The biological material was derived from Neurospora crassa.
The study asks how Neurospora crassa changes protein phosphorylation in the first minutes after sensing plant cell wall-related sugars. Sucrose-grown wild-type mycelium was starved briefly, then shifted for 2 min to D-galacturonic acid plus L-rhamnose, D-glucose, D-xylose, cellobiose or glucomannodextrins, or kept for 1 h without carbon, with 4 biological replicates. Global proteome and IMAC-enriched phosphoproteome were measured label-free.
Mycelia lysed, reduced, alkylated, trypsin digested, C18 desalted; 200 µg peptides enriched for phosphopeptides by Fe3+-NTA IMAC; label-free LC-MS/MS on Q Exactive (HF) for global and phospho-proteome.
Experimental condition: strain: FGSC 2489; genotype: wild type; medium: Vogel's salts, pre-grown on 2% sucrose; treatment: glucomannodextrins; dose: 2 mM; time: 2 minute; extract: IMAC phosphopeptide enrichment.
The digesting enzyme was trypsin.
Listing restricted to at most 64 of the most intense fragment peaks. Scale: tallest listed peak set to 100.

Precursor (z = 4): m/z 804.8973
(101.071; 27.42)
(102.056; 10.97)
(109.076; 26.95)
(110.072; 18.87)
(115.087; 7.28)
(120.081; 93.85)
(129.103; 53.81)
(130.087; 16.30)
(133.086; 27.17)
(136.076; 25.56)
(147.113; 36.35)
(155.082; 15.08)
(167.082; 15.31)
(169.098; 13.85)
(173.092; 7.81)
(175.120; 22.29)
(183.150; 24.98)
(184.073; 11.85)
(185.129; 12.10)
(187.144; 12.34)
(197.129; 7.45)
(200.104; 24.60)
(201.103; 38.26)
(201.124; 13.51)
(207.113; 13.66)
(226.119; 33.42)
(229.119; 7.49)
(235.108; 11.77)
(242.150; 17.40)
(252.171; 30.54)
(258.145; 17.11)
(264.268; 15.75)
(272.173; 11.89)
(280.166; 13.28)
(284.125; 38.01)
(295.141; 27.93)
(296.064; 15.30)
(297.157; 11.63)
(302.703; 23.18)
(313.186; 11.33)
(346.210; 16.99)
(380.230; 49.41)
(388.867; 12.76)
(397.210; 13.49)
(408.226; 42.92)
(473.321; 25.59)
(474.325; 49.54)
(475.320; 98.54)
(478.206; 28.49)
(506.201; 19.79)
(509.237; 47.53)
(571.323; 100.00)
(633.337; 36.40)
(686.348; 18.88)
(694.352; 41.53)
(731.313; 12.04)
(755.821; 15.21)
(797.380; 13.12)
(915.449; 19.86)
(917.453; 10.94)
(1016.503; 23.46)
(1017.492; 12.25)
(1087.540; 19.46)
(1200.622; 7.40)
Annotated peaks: 147.113 [y1 +K] | 346.210 [y3 +AQ] | 571.323 [y5 +PQ] | 686.348 [y6 +D] | 915.449 [y8 +TQ] | 1016.503 [y9 +T] | 1087.540 [y10 +A] | 1200.622 [y11 +L] | 296.064 [b3 +GAS(ph)] | 506.201 [b5 +PI] | 731.313 [b8 +PGA] | 129.103 [y1-H2O] | 130.087 [y1-NH3] | 258.145 [y2-NH3] | 797.380 [y7-NH3] | 295.141 [b4-H3PO4] | 408.226 [b5-H3PO4] | 633.337 [b8-H3PO4] | 101.071 [a2] | 478.206 [a5] | 226.119 [internal PGA] | 284.125 [internal PAD] | 297.157 [internal PQA] | 313.186 [internal LQA] | 397.210 [internal PADL] | 509.237 [internal PGAPAD] | 120.081 [Imm-F]
Proposed sequence: GAS(ph)PIPGAPADLSAGSFLQAQLATTQDPQAQK
Probability: 0.90
Mods: phosphorylation on S3
Calculated mass: 3215.5500 Da
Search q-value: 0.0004
Source protein: Polyadenylate-binding protein, cytoplasmic and nuclear (pabp-1, Q7S6N6)
Position in protein: 643-674
Observed mass: 3215.560 Da
Order not shown by the fragments: G1-S3, P4-I5, P6-A8, P9-Q21, T25-Q26, P28-Q29, A30-Q31